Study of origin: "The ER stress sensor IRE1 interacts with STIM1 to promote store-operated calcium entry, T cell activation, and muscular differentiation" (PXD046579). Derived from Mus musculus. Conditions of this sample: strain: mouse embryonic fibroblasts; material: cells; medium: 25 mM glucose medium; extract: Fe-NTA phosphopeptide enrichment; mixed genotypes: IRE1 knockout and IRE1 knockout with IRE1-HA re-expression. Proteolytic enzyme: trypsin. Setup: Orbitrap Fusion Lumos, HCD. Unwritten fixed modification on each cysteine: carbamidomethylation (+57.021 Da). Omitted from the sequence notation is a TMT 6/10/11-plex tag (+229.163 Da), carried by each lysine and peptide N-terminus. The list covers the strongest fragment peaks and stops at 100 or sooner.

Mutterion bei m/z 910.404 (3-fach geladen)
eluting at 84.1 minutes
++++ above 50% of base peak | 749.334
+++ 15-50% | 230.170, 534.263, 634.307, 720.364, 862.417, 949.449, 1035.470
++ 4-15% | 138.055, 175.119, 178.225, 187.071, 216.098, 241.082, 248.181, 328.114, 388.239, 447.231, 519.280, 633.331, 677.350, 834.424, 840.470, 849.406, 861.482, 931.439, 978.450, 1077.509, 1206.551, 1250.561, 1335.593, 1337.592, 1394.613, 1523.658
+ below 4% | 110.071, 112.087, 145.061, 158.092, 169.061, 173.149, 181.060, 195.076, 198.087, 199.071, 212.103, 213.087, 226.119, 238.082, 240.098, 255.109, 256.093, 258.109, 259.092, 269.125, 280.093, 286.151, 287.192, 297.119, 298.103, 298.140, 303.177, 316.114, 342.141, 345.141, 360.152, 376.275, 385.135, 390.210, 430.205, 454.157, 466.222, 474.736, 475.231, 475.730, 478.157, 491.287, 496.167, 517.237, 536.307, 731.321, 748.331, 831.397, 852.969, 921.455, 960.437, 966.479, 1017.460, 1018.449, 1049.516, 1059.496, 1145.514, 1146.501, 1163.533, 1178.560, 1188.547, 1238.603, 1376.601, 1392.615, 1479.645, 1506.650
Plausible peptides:
1. GTMDDISQEEGSSQGEESVSGSQR (confidence 0.99)
Mods: only the fixed ones
Elemental formula: C103[13C]4H174N31[15N]O49S
Share of listed intensity explained: 81%
Bond coverage: 23 of 23
Species: Mus musculus
Residues whose order the peaks leave open: none
Annotated peaks:
imm. R-NH3	112.087
GS internal	145.061
y_1-NH3+	158.092
EG-H2O internal	169.061
y_1+	175.119
EG internal	187.071
SQ-H2O internal	198.087
SQ internal	216.098
intact tag	230.170
QE-H2O internal	240.098
EE-H2O internal	241.082
QE internal	258.109
EE internal	259.092
y_2-NH3+	286.151
b_1+	287.192
EEG-H2O internal	298.103
y_2+	303.177
EEG internal	316.114
SQE internal	345.141
GSSQ internal	360.152
b_2+	388.239
y_3+	390.210
y_4-NH3+	430.205
y_4+	447.231
a_3+	491.287
y_5-NH3+	517.237
b_3+	519.280
y_5+	534.263
y_6+	633.331
b_4+	634.307
y_7+	720.364
b_5-H2O+	731.321
b_5+	749.334
y_8-H2O+	831.397
a_6+	834.424
y_8+	849.406
b_6+	862.417
a_7+	921.455
b_7-H2O+	931.439
b_7+	949.449
y_9-H2O+	960.437
y_9+	978.450
y_10-H2O+	1017.460
y_10-NH3+	1018.449
y_10+	1035.470
a_8+	1049.516
b_8-H2O+	1059.496
b_8+	1077.509
y_11-H2O+	1145.514
y_11-NH3+	1146.501
y_11+	1163.533
a_9+	1178.560
b_9-H2O+	1188.547
b_9+	1206.551
y_12+	1250.561
b_10+	1335.593
y_13+	1337.592
y_14-H2O+	1376.601
b_11+	1392.615
y_14+	1394.613
b_12+	1479.645
y_15+	1523.658